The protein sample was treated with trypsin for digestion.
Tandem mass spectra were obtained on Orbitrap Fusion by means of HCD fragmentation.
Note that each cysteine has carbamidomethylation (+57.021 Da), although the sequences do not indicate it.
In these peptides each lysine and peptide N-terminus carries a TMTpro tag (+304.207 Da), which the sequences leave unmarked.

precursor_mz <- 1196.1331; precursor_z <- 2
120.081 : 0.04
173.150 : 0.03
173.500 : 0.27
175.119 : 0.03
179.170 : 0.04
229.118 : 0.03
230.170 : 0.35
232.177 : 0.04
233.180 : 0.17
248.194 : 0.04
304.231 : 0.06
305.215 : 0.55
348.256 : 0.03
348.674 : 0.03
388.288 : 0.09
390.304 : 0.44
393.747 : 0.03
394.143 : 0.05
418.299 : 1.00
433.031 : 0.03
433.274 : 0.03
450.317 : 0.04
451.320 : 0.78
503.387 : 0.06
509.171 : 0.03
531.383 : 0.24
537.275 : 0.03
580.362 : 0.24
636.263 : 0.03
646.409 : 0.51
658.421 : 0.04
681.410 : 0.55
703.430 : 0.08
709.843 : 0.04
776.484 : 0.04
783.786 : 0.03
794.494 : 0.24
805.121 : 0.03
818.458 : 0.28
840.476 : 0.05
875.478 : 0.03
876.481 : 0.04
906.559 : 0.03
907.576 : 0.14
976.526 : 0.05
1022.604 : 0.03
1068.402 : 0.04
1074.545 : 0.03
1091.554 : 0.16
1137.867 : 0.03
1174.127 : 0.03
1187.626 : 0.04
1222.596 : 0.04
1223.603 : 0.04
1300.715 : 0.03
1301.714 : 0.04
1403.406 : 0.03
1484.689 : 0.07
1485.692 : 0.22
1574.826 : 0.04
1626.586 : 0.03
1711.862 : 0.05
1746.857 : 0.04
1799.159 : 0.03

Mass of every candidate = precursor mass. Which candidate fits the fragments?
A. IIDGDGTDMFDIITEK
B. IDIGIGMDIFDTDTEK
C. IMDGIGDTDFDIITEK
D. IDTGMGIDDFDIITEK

Answer A: IIDGDGTDMFDIITEK.

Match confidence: almost certain, 99%
Peak identities:
imm. F: 120.081
int(ID): 229.118
tag ion: 305.215
a1: 390.304
int(DMF): 394.143
b1: 418.299
y1: 451.320
a2: 503.387
int(DMFD): 509.171
b2: 531.383
y2: 580.362
b3: 646.409
y3: 681.410
b4: 703.430
y4-H2O: 776.484
y4: 794.494
b5: 818.458
b6: 875.478
y5: 907.576
b7: 976.526
y6: 1022.604
b8: 1091.554
p-NH3++: 1187.626
b9: 1222.596
b9 isotope: 1223.603
y8: 1300.715
y8 isotope: 1301.714
b11: 1484.689